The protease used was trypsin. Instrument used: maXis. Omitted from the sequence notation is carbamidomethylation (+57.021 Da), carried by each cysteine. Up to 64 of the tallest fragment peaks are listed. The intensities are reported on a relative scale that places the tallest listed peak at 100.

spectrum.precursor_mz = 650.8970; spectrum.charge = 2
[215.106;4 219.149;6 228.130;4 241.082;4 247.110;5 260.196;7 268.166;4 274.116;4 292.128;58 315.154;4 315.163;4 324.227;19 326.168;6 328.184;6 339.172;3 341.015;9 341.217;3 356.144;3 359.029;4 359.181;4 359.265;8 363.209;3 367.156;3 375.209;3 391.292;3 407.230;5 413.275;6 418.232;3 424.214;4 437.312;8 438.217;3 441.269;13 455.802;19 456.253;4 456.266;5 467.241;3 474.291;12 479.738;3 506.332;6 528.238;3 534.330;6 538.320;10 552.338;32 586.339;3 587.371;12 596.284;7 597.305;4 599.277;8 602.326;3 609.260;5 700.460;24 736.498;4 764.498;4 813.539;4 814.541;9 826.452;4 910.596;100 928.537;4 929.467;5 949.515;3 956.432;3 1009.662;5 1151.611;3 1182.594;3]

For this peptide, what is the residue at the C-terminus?
Lysine, K.

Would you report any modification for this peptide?
Negative.

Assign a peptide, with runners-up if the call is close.
SGFVPLLIDVLK
P(correct): 99%

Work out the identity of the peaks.
260.196: y2, 274.116: b3-H2O, 292.128: b3, 324.227: int(PLL), 328.184: int(IDV), 359.265: y3, 437.312: int(PLLI), 441.269: int(LIDV), 455.802: y8 2+, 474.291: y4, 552.338: int(PLLID), 587.371: y5, 700.460: y6, 813.539: y7, 910.596: y8, 1009.662: y9

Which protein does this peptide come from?
U-box domain-containing protein 39 (PUB39, Q9STT1), residues 287 to 298 (shared; other genes: 5).

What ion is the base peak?
The m/z 910.596 peak is y8, meaning the last 8 residues (PLLIDVLK), charge 1+.

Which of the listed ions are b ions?
b3.

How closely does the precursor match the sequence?
By calculation the m/z is 650.8974, which means an error of -0.6 ppm.